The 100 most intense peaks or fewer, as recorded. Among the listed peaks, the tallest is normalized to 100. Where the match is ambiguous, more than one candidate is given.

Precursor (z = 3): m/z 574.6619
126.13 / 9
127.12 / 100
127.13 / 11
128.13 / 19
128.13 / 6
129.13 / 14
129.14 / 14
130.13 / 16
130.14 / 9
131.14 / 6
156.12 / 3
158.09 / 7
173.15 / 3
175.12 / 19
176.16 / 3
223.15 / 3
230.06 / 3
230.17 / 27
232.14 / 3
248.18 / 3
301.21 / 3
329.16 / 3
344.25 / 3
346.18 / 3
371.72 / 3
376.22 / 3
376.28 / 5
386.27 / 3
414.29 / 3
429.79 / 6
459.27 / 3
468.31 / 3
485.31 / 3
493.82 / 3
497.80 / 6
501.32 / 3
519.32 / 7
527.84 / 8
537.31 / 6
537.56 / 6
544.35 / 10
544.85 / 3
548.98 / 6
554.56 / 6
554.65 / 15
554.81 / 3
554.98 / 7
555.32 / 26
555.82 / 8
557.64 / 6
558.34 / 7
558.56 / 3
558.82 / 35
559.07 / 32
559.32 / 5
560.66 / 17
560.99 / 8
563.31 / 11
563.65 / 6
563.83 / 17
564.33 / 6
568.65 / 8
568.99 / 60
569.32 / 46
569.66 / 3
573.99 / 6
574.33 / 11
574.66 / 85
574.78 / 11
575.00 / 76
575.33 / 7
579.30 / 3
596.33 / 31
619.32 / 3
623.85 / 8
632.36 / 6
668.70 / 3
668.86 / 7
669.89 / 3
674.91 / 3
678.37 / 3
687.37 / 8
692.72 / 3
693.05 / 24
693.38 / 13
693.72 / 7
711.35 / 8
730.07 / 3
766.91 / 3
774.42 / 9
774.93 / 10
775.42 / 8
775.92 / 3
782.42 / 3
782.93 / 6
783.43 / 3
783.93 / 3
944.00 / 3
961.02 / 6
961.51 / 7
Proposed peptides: {"[TMT6plex]-RVEQIRDHINGR": "99%"}
Mods: a TMT 6/10/11-plex tag on the N-terminus
Chemical formula: C69[13C]4H125N26[15N]O21
Calculated monoisotopic mass: 1720.9648 Da
Precursor mass error: -0.5 ppm
Intensity explained: 62%
Backbone bonds with an ion: 10 of 11
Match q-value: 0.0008
Protein: Laminin subunit beta-3 (LAMB3, Q13751)
Residues: 1153-1164
Taxon: Homo sapiens
Residues whose order the peaks leave open: I5-R6
Fragment matches:
- 126.13: reporter
- 127.12: reporter
- 127.13: reporter
- 128.13: reporter
- 128.13: reporter
- 129.13: reporter
- 129.14: reporter
- 130.13: reporter
- 130.14: reporter
- 131.14: reporter
- 158.09: y1-NH3
- 175.12: y1
- 230.17: cleaved tag
- 232.14: y2
- 329.16: y3-NH3
- 346.18: y3
- 371.72: b4^2
- 386.27: b1
- 459.27: y4
- 468.31: b2-NH3
- 497.80: b6-NH3^2
- 554.81: y9^2
- 555.32: b7-NH3^2
- 555.82: b7-NH3^2 13C
- 563.83: b7^2
- 564.33: b7^2 13C
- 568.65: prec-H2O^3
- 568.99: prec-NH3^3
- 569.32: prec-NH3^3 13C
- 569.66: prec-NH3^3 13C2
- 574.66: prec^3
- 575.00: prec^3 13C
- 575.33: prec^3 13C2
- 579.30: y5-NH3
- 596.33: y5
- 619.32: y10^2
- 623.85: b8-NH3^2
- 632.36: b8^2
- 668.86: y11^2
- 711.35: y6

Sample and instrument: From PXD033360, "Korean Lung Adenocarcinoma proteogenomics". Sample origin: Homo sapiens. Experimental condition: material: lung tissue; clinical group: never-smoker lung adenocarcinoma without EGFR or ALK alteration; extract: tryptic peptides, high-pH reversed-phase fraction, global proteome; fraction: 14. Digest: trypsin. Mass spectrometer: Q Exactive. Fragmentation method: HCD.